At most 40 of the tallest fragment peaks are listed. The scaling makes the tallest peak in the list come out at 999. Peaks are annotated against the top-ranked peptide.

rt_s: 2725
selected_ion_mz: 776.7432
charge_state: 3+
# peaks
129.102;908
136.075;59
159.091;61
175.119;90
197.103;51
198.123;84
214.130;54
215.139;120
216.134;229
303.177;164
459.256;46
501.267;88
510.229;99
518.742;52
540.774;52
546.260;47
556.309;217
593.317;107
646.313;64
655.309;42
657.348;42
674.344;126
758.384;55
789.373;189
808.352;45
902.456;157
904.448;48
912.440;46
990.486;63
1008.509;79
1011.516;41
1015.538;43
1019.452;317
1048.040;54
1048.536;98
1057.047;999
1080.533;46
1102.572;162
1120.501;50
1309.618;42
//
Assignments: [(175.12, "y1"), (198.12, "b2-18"), (216.13, "b2"), (657.35, "b12(2+)"), (674.34, "y5"), (789.37, "y6"), (902.46, "y7"), (1015.54, "y8"), (1048.04, "y18-18(2+)"), (1048.54, "y18-17(2+)"), (1057.05, "y18(2+)"), (1102.57, "y9")]
Possible sequences:
1) SKPSQIRDNTVSIIDEEQLR | 0.90
Calculated mass: 2327.2081 Da | Cleavages seen: 7 of 19 | Protein match: Cylicin-2 (CYLC2, Q14093) | Protein positions: 49-68 | Protein's organism: Homo sapiens | Residues whose order the peaks leave open: S1-K2, P3-V11, E16-L19
Probable co-eluting peptide: GRPGPQPWC(+57.02)ATTPNFDQDQR [z=3] - b2 214.13, y2 303.18, y4 546.26, b6 593.32, y6 808.35, y8 1019.45, y9 1120.50

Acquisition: Source organism: Homo sapiens. Recorded for this sample: material: ejaculated spermatozoa. Enzymatic digestion was performed using trypsin. The spectra were recorded with HCD fragmentation.